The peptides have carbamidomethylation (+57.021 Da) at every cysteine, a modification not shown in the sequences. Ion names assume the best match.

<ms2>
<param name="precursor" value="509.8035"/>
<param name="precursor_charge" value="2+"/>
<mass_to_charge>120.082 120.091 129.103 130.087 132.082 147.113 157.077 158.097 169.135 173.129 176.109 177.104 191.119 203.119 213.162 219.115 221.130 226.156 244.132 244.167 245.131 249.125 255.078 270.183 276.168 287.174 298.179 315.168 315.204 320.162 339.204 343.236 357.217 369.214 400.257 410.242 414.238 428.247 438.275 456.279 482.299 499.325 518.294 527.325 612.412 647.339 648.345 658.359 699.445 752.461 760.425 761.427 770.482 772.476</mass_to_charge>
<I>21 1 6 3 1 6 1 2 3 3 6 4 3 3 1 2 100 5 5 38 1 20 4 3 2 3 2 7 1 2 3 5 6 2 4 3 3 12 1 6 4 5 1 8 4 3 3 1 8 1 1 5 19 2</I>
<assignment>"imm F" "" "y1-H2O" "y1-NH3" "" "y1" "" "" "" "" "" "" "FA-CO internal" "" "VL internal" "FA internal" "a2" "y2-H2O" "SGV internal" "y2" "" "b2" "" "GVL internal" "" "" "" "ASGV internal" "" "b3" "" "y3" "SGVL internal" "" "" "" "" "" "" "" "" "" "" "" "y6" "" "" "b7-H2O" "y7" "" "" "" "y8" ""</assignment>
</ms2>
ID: TFASGVLVPK
Confidence: firm
Alternative assignments: none
Molecular formula: C48H79N11O13
Error: +6.4 ppm
Explained intensity: 72%
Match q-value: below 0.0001
Order not fixed by the main ion series: T1-F2, G5-L7

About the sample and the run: Source organism: Arabidopsis thaliana. Recorded for this sample: strain: Col-0; genotype: wild type; material: seedlings (cotyledons); treatment: lincomycin; time: 6 days after sowing; extract: soluble protein fraction. Protein cleavage by trypsin. Instrument | Q Exactive.